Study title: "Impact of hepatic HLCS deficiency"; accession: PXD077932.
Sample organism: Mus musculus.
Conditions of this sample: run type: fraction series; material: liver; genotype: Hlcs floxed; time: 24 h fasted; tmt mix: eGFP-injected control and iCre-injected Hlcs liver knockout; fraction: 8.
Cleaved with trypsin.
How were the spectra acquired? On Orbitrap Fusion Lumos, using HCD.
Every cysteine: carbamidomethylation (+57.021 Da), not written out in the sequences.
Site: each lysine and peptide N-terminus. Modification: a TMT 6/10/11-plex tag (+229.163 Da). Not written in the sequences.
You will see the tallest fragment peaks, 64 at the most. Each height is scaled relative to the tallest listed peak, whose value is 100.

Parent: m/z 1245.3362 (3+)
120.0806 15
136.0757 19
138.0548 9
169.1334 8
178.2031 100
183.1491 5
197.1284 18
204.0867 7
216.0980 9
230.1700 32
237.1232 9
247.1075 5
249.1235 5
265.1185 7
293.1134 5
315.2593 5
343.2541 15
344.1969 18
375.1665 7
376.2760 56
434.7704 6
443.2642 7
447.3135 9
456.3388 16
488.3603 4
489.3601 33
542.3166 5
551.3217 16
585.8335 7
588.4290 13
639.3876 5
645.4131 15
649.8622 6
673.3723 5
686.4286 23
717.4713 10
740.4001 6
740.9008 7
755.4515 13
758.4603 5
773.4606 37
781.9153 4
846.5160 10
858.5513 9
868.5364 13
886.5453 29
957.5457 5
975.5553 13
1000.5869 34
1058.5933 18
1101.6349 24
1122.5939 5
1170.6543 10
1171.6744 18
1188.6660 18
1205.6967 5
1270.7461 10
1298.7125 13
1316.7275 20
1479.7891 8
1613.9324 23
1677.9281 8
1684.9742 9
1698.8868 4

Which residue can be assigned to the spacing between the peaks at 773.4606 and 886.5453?
Here the gap is 113.0847, a match for leucine or isoleucine (L/I) with its residue mass of 113.0841.

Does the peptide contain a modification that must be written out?
Yes. On the peptide: oxidation on M22.

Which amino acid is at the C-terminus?
It is lysine (K).

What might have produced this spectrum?
- IITESLNTSQYTYEIAPVFVLM(ox)EEEVLK (prob. 0.99)

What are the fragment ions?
[(376.2760, "y1+"), (489.3601, "y2+"), (588.4290, "y3+"), (717.4713, "y4+"), (846.5160, "y5+"), (975.5553, "y6+"), (1122.5939, "y7+"), (1677.9281, "y12+"), (343.2541, "b1+"), (456.3388, "b2+"), (686.4286, "b4+"), (773.4606, "b5+"), (886.5453, "b6+"), (1000.5869, "b7+"), (1101.6349, "b8+"), (1188.6660, "b9+"), (1316.7275, "b10+"), (1479.7891, "b11+"), (957.5457, "y6-H2O+"), (1058.5933, "y7-CH4SO+"), (1171.6744, "y8-CH4SO+"), (1270.7461, "y9-CH4SO+"), (1613.9324, "y12-CH4SO+"), (1684.9742, "y13-CH4SO+"), (755.4515, "b5-H2O+"), (868.5364, "b6-H2O+"), (1170.6543, "b9-H2O+"), (1298.7125, "b10-H2O+"), (315.2593, "a1+"), (858.5513, "a6+"), (169.1334, "int(PV-CO)"), (197.1284, "int(PV)"), (216.0980, "int(NT)"), (237.1232, "int(YT-CO)"), (247.1075, "int(YT-H2O)"), (265.1185, "int(YT)"), (293.1134, "int(YE)"), (344.1969, "int(PVF)"), (443.2642, "int(PVFV)"), (120.0806, "Imm-F"), (136.0757, "Imm-Y"), (230.1700, "intact tag")]

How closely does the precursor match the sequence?
Error in ppm: +1.0 (calculated m/z 1245.3349).